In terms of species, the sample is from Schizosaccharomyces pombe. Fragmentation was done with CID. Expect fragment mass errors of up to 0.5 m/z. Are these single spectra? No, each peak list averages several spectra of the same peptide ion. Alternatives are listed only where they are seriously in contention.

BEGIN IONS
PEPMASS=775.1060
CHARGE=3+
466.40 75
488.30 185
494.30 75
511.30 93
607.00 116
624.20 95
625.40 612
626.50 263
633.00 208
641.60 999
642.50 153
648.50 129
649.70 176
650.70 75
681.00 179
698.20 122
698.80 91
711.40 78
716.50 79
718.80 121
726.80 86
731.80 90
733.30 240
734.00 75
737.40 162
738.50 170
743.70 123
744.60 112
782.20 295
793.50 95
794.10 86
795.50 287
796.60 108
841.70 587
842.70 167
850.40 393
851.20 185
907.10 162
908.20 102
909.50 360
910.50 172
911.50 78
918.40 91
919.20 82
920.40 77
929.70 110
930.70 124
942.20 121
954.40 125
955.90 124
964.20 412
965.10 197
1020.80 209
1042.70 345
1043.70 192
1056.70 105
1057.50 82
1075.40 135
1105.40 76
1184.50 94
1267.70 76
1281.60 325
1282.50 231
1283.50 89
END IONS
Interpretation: IGIINLHPALPGAFNGIHAIER (near certain)
Modified residues: none
Chemical formula: C107H171N31O27
Calculated monoisotopic mass: 2322.2961 Da
Bonds covered: 15 of 21
Ions assigned: 488.30 is y4; 625.40 is y5 +H; 738.50 is y6 +I; 795.50 is y7 +G; 909.50 is y8 +N; 1056.70 is y9 +F; 1281.60 is y12 +PGA; 641.60 is y12(2+); 698.20 is y13(2+) +L; 782.20 is y15(2+) +PA; 907.10 is y17(2+) +LH; 964.20 is y18(2+) +N; 1020.80 is y19(2+) +I; 718.80 is y20(3+) +I; 511.30 is b5; 929.70 is b9; 1042.70 is b10 +L; 1267.70 is b13 +PGA; 793.50 is b16(2+) +FNG; 954.40 is b19(2+) +IHA; 1075.40 is b21(2+) +IE; 494.30 is b5-NH3; 850.40 is y16(2+) or b17(2+); 626.50 is y5+i; 796.60 is y7+i; 910.50 is y8+i; 1043.70 is b10+i; 1057.50 is y9+i; 1282.50 is y12+i